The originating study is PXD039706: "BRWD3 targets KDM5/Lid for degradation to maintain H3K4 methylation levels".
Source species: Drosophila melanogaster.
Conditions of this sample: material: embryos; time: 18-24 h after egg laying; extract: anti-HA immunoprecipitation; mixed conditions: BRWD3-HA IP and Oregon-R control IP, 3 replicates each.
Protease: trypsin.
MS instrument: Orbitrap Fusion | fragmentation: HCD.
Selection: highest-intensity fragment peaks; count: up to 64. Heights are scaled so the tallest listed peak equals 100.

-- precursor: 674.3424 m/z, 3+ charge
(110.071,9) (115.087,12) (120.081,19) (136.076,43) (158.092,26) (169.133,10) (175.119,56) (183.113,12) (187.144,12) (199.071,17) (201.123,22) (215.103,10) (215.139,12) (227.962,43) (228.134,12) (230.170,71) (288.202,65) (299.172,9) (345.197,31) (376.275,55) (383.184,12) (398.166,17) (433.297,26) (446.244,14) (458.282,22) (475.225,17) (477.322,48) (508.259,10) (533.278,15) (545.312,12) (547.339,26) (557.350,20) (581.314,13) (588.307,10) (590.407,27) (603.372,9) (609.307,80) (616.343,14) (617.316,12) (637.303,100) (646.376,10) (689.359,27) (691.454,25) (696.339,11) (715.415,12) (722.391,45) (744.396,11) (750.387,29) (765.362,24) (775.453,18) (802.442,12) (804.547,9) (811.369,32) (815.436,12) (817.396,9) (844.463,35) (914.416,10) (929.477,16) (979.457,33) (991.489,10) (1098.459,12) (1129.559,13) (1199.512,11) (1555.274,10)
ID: (+229.16)-DYEINDLNAQVNDLR
P(correct): 99%
Runners-up: nothing close
Modifications: a TMT 6/10/11-plex tag on the N-terminus
Formula: C83[13C]4H138N23[15N]O31
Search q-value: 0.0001
Taxon: Drosophila melanogaster
Observed mass: 2020.005 Da
Order not shown by the fragments: N5-D6, V11-D13
Fragment matches:
637.303 → b3
609.307 → a3
230.170 → intact tag
288.202 → y2
175.119 → y1
722.391 → a4
136.076 → Y immonium
979.457 → b6
345.197 → b1
750.387 → b4
158.092 → y1-NH3
929.477 → y8
616.343 → y5
815.436 → y7
744.396 → y6
508.259 → b2
299.172 → internal-LNA